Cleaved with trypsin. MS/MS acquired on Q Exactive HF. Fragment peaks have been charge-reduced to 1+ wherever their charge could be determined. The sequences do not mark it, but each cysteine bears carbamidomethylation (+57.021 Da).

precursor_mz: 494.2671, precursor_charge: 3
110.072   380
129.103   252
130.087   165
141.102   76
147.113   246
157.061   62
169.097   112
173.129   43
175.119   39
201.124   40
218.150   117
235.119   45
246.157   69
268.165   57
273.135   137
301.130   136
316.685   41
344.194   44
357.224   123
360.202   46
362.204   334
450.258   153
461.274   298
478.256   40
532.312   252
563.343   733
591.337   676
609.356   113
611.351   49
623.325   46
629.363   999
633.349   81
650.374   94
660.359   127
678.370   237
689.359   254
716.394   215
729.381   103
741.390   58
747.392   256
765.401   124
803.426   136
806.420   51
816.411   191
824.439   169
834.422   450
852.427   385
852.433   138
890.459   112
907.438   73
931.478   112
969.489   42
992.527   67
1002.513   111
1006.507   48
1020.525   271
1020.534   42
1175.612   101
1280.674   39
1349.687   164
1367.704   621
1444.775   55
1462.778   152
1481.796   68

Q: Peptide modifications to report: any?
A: No reportable modification.

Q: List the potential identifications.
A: ISRPHSSSPAVGSAK
Chance of being right: 99%

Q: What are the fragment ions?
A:
y7: 629.363
a5: 563.343
b5: 591.337
y14: 1367.704
b8-H2O: 834.422
imm H: 110.072
y4: 362.204
y5: 461.274
b10: 1020.525
b7-H2O: 747.392
y1-H2O: 129.103
y6: 532.312
y1: 147.113
b6: 678.370
y8: 716.394
a8: 824.439
y1-NH3: 130.087
y14-H2O: 1349.687
b8: 852.433
y9: 803.426
b6-H2O: 660.359
b7: 765.401
b3: 357.224
y2: 218.150
internal PA: 169.097
y10: 890.459
b9-H2O: 931.478
b10-H2O: 1002.513
a6: 650.374
internal PA-CO: 141.102
a10: 992.527
internal PAV: 268.165
y7-H2O: 611.351
b13-H2O^2+: 623.325
internal PH: 235.119
y4-H2O: 344.194
a2: 173.129
internal SRPH: 478.256
b2: 201.124
y13: 1280.674

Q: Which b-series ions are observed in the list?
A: b2, b3, b5, b6, b7, b8 and b10.

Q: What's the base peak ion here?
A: At m/z 629.363 the ion is y7, which denotes the last 7 residues (PAVGSAK), charge 1+.

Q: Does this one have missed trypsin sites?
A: No missed sites.